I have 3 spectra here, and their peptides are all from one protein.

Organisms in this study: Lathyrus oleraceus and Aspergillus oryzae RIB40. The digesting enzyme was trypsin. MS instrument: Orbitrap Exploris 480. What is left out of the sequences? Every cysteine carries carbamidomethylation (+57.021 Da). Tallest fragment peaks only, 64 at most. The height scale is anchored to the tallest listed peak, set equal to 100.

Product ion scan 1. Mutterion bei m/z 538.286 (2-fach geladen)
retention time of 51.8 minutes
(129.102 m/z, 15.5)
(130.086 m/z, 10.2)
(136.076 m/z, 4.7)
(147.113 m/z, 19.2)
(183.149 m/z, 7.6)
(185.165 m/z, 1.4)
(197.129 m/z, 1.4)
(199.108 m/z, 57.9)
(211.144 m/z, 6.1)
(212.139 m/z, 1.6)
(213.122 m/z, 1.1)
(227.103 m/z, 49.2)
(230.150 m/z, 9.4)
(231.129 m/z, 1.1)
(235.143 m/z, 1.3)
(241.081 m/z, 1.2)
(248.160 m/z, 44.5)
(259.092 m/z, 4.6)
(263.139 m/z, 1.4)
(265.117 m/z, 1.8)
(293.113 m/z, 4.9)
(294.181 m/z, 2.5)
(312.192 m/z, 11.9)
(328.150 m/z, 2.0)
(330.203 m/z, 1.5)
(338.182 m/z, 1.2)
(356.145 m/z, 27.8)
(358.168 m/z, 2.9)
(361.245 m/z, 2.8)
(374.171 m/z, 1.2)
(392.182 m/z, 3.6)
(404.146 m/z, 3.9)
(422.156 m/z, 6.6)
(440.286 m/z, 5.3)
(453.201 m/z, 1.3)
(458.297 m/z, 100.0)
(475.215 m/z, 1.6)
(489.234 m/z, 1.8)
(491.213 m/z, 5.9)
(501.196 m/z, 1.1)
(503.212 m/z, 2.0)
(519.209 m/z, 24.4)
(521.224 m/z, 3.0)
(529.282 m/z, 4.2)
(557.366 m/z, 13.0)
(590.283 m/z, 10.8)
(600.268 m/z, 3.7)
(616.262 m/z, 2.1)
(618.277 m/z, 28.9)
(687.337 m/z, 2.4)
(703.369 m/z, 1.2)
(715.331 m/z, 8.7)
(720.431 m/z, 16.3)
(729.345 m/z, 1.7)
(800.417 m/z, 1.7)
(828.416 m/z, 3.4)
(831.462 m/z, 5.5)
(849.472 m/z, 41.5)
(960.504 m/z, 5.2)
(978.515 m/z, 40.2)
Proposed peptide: PEEYVPITK 0.99
Fragment assignments: 129.102 y1-H2O+, 130.086 y1-NH3+, 136.076 imm. Y, 147.113 y1+, 183.149 internal PI-CO, 197.129 internal VP, 199.108 a2+, 211.144 internal PI, 227.103 b2+, 230.150 y2-H2O+, 235.143 internal YV-CO, 241.081 internal EE-H2O, 248.160 y2+, 259.092 internal EE, 263.139 internal YV, 265.117 internal EY-CO, 293.113 internal EY, 294.181 internal PIT-H2O, 312.192 internal PIT, 328.150 a3+, 356.145 b3+, 361.245 y3+, 374.171 internal EYV-H2O, 392.182 internal EYV, 404.146 internal EEY-H2O, 422.156 internal EEY, 440.286 y4-H2O+, 458.297 y4+, 489.234 internal EYVP, 491.213 a4+, 501.196 b4-H2O+, 519.209 b4+, 521.224 internal EEYV, 529.282 prec-H2O++, 557.366 y5+, 590.283 a5+, 600.268 b5-H2O+, 618.277 b5+, 687.337 a6+, 715.331 b6+, 720.431 y6+, 800.417 a7+, 828.416 b7+, 831.462 y7-H2O+, 849.472 y7+, 960.504 y8-H2O+, 978.515 y8+

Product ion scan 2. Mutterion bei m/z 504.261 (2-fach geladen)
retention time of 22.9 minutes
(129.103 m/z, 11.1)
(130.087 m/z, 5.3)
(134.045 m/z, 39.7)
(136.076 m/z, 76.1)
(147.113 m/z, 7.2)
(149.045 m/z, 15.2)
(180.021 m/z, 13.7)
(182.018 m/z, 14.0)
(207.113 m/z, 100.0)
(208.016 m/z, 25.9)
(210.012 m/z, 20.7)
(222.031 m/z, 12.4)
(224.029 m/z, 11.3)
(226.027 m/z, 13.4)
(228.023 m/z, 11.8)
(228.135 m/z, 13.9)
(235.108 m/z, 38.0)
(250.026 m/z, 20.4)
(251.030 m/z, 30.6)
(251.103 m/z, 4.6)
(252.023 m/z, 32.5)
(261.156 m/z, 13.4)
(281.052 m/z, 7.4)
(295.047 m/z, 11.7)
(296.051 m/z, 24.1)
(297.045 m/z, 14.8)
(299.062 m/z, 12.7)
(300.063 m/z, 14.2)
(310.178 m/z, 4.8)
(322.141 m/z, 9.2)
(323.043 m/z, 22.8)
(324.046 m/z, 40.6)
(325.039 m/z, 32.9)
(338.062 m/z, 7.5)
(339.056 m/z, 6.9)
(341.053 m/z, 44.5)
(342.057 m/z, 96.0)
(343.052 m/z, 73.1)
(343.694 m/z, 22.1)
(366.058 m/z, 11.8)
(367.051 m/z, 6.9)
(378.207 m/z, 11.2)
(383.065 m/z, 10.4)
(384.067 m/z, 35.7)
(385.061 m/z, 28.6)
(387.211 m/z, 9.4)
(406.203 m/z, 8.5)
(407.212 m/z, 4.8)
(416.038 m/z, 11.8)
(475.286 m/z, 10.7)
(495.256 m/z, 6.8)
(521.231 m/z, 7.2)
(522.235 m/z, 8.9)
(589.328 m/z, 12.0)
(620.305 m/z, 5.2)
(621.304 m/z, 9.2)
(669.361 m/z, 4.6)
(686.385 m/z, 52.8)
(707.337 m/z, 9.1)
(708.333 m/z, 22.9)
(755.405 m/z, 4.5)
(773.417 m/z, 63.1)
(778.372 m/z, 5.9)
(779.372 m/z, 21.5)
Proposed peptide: AYSPNTLNK 0.99
Fragment assignments: 129.103 y1-H2O+, 130.087 y1-NH3+, 136.076 imm. Y, 147.113 y1+, 207.113 a2+, 235.108 b2+, 261.156 y2+, 322.141 b3+, 343.694 y6++, 378.207 y7-H2O++, 387.211 y7++, 475.286 y4+, 495.256 prec-H2O++, 589.328 y5+, 669.361 y6-NH3+, 686.385 y6+, 755.405 y7-H2O+, 773.417 y7+

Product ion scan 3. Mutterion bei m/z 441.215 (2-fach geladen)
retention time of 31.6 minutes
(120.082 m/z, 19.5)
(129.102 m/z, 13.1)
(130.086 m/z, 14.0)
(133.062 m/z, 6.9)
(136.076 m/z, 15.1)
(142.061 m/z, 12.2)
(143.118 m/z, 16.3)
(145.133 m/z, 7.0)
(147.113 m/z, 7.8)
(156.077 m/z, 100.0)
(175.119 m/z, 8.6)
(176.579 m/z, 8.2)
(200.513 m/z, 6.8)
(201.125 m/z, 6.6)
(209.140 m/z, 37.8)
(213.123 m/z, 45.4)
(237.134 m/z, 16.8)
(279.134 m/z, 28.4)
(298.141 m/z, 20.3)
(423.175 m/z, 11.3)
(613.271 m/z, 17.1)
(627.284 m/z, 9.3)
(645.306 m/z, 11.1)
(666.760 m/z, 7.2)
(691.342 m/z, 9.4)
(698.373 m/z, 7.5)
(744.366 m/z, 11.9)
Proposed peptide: HVDGFGIH 0.98
Fragment assignments: 120.082 imm. F, 156.077 y1+, 209.140 a2+, 237.134 b2+, 613.271 b6+, 627.284 y6-H2O+, 645.306 y6+, 744.366 y7+

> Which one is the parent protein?
Catalase B (catB, Q877A8, Aspergillus oryzae).

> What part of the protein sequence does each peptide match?
HVDGFGIH (241-248), PEEYVPITK (334-342), AYSPNTLNK (432-440).

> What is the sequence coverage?
A total of 26 of 725 residues (4%).